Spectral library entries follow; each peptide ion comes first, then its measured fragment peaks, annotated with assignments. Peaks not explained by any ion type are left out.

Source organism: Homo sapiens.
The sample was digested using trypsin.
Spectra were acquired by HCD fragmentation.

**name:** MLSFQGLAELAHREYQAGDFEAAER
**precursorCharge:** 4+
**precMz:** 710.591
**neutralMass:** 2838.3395
M/Z  relative abundance  Ion
101.071  10  imm(Q)
102.055  2  imm(E)
104.053  26  imm(M)
120.080  26  imm(F)
136.075  6  imm(Y)
175.118  6  y1
186.087  3  QG internal
201.086  2  AE internal
207.112  20  SF-CO internal
217.136  100  a2
235.106  8  SF internal
245.130  22  b2
276.133  5  FQ internal
299.169  3  QGL internal
314.149  3  b3-H2O
332.162  6  b3
333.157  3  FQG internal
363.164  3  SFQ internal
375.198  3  y3
420.185  5  SFQG internal
446.233  11  y4
575.277  7  y5
706.338  3  prec-NH3^4
722.342  12  y6
745.021  7  y20^3
771.346  5  y13^2
787.709  8  y21^3
836.733  8  y22^3
839.877  14  y14^2
865.741  32  y23^3
875.394  18  y15^2
894.392  8  y8
903.437  8  y24^3
931.939  12  y16^2
965.428  8  y9
996.457  14  y17^2
1031.979  28  y18^2
1088.517  6  y19^2
1117.031  27  y20^2
1172.548  4  y21-NH3^2
1181.057  7  y21^2
Match confidence: high

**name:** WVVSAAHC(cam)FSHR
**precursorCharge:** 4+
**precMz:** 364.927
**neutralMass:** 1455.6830
M/Z  relative abundance  Ion
110.071  91  imm(H)
120.080  28  imm(F)
159.091  100  imm(W)
175.118  48  y1
258.159  35  a2
281.793  9  y6^3
312.180  16  y2
360.669  9  prec-NH3^4
367.168  8  SAAH internal
399.206  24  y3
422.186  68  y6^2
457.705  29  y7^2
493.222  21  y8^2
527.733  11  y9-H2O^2
536.738  85  y9^2
546.276  33  y4
586.270  18  y10^2
706.305  81  y5
843.362  21  y6
914.399  8  y7
Match confidence: high